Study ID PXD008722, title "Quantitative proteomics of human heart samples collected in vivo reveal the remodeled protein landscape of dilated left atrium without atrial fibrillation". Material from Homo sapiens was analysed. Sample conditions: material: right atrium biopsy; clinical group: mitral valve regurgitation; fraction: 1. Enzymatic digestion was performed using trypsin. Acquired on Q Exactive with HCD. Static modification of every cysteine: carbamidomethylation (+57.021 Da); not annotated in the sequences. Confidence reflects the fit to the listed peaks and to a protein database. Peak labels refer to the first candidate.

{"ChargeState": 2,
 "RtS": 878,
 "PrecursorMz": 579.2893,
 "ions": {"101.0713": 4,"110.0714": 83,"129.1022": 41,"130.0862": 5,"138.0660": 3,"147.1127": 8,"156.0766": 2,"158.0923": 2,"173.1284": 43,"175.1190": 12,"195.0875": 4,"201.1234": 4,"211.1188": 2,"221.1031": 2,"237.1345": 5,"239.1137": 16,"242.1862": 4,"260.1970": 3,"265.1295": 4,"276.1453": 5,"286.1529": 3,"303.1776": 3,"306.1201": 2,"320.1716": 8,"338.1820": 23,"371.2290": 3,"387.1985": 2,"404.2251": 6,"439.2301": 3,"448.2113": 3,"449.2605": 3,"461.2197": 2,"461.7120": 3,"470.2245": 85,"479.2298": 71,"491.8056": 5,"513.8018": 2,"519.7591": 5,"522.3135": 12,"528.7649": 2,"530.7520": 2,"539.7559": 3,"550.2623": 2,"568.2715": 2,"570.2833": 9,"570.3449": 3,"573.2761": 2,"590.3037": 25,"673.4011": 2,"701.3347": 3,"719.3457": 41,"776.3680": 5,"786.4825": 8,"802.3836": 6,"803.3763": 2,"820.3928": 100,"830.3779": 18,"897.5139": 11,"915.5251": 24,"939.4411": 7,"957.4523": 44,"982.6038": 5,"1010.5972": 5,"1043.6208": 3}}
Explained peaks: {"imm. Q": 101.0713, "imm. H": 110.0714, "y1-NH3": 158.0923, "a2": 173.1284, "y1": 175.1190, "b2": 201.1234, "int. HT-CO": 211.1188, "int. HT-H2O": 221.1031, "int. VH": 237.1345, "int. HT": 239.1137, "y2-NH3": 286.1529, "y2": 303.1776, "b3-H2O": 320.1716, "b3": 338.1820, "y3-NH3": 387.1985, "y3": 404.2251, "b4": 439.2301, "y7-H2O++": 470.2245, "y7++": 479.2298, "y8-H2O++": 519.7591, "y8++": 528.7649, "b5-H2O": 550.2623, "b5": 568.2715, "prec-H2O++": 570.2833, "y4-NH3": 573.2761, "y4": 590.3037, "y5-H2O": 701.3347, "y5": 719.3457, "y6-H2O": 802.3836, "y6": 820.3928, "y7-H2O": 939.4411, "y7": 957.4523}
Peptide call: TVHTEWTQR [99%]
PTMs: none
Formula: C50H76N16O16
Precursor error: +1.3 ppm
Share of listed intensity explained: 75%
Cleavages seen: 8 of 8
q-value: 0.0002
Measured neutral mass: 1156.564 Da
Residues whose order the peaks leave open: none